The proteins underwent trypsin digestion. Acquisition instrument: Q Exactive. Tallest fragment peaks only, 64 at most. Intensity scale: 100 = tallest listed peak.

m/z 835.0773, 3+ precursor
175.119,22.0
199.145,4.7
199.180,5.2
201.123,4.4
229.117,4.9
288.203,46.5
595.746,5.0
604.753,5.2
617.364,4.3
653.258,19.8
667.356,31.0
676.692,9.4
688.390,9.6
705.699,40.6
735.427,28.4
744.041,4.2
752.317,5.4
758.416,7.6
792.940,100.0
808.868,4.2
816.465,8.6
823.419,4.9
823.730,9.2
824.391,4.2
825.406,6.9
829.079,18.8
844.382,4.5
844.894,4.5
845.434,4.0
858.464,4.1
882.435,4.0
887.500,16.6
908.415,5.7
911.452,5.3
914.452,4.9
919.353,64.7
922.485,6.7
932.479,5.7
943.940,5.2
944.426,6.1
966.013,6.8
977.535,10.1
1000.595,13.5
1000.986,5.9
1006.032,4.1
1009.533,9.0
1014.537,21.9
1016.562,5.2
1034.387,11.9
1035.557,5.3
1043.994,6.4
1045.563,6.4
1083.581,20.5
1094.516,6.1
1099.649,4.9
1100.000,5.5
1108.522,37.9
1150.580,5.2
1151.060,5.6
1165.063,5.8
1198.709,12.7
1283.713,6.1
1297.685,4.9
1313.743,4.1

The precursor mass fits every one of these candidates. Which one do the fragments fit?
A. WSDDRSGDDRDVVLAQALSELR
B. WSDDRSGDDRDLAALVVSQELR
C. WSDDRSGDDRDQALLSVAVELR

A. Matches among the b and y ions: 25 for A, 14 for B and 14 for C.

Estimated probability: 99%
Fragment assignments:
175.119	y(1)
199.145	VV internal
201.123	LS internal
288.203	y(2)
595.746	b(10)²⁺
617.364	y(5)
653.258	b(11)²⁺
688.390	y(6)
705.699	y(19)³⁺
735.427	y(13)²⁺
744.041	y(20)³⁺
752.317	b(13)²⁺
792.940	y(14)²⁺
808.868	b(14)²⁺
816.465	y(7)
829.079	p-H2O³⁺
844.382	b(15)²⁺
887.500	y(8)
908.415	b(16)²⁺
919.353	b(8)
922.485	y(17)²⁺
943.940	b(17)²⁺
1000.595	y(9)
1034.387	b(9)
1043.994	b(19)²⁺
1099.649	y(10)
1100.000	b(20)-NH3²⁺
1108.522	b(20)²⁺
1150.580	y(21)-NH3²⁺
1165.063	b(21)²⁺
1198.709	y(11)
1313.743	y(12)